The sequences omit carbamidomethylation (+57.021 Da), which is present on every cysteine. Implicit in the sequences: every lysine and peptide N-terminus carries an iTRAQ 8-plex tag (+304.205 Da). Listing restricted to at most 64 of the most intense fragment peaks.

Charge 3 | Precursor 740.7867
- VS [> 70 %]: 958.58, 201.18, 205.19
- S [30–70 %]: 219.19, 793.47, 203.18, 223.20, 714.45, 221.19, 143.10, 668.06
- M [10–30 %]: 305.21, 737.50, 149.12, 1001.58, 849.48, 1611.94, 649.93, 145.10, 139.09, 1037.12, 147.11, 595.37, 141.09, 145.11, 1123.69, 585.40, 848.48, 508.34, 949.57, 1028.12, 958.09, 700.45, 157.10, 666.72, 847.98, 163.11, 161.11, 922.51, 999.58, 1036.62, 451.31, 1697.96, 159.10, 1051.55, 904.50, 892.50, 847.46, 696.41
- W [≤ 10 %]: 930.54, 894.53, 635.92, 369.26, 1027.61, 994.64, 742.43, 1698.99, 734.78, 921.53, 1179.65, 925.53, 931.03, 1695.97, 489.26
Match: KKEEPTSGK [confident, 99%]
Chemical formula: C70[13C]28H170N24[15N]4O28
Calculated monoisotopic mass: 2219.3560 Da
Explained intensity: 23%
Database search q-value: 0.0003
Precursor neutral mass: 2219.338 Da
Residues the ladder does not order: none
Fragment assignments: [(451.31, "y1"), (508.34, "y2"), (595.37, "y3"), (696.41, "y4"), (793.47, "y5"), (922.51, "y6"), (1051.55, "y7"), (742.43, "y8^2"), (737.50, "b1"), (369.26, "b1^2"), (585.40, "b2^2"), (649.93, "b3^2"), (714.45, "b4^2"), (904.50, "y6-18"), (1695.97, "b7-17"), (734.78, "parent-18^3"), (305.21, "whole tag")]

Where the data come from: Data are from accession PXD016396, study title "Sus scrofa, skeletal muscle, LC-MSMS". Sample: Sus scrofa domesticus. Experimental condition: run type: fraction series; strain: Duroc x Landrace x Large White crossbred; material: longissimus dorsi skeletal muscle; multiplexed diets: control (1.31% lysine), lysine deficiency (0.83% lysine), lysine rescue, pooled reference; fraction: 8. Enzymatic digestion was performed using trypsin. The fragmentation method was HCD, and the measurements were made on Orbitrap Fusion.